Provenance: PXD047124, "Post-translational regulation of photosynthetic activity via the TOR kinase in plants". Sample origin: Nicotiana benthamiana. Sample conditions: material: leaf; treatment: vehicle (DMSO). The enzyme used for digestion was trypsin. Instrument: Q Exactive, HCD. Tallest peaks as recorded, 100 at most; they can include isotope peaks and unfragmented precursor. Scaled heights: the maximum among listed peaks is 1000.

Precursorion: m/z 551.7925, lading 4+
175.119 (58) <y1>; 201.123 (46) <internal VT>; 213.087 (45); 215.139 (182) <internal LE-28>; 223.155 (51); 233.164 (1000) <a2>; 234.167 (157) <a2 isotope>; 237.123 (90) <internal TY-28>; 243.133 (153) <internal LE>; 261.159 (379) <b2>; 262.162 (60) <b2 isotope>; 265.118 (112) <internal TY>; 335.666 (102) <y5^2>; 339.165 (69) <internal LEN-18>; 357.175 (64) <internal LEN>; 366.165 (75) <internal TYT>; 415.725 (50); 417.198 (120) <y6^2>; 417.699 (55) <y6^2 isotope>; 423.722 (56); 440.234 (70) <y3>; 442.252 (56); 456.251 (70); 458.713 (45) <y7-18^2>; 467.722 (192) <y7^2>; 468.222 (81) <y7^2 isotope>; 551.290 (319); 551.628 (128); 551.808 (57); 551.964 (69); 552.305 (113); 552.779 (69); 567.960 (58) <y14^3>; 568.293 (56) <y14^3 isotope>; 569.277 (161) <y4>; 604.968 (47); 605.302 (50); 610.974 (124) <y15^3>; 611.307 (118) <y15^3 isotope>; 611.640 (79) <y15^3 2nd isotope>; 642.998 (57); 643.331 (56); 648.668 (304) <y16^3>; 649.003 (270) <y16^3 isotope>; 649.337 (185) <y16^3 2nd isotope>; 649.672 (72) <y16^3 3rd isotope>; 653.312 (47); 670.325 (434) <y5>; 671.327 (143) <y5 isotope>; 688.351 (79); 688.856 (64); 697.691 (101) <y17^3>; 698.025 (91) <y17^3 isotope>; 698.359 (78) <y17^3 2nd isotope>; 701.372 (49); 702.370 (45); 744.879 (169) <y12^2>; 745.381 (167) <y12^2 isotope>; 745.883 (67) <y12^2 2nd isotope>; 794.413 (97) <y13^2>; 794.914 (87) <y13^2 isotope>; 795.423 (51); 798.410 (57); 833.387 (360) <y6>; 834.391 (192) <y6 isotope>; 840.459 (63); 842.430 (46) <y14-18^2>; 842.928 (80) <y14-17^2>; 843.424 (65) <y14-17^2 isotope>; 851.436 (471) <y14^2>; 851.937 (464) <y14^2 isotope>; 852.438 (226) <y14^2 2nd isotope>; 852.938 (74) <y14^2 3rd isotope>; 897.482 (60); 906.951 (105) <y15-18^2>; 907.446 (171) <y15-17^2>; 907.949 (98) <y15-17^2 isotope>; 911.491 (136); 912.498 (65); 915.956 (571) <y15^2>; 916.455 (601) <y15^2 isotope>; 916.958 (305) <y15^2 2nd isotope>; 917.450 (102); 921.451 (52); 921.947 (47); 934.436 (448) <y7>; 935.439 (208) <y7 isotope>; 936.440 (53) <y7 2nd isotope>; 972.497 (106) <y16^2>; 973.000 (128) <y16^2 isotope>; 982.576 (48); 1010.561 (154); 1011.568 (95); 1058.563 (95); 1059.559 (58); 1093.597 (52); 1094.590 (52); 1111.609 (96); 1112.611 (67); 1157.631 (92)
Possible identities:
- IFLENVIRDAVTYTEH(cam)AR (likely)
Neutral mass: 2203.141 Da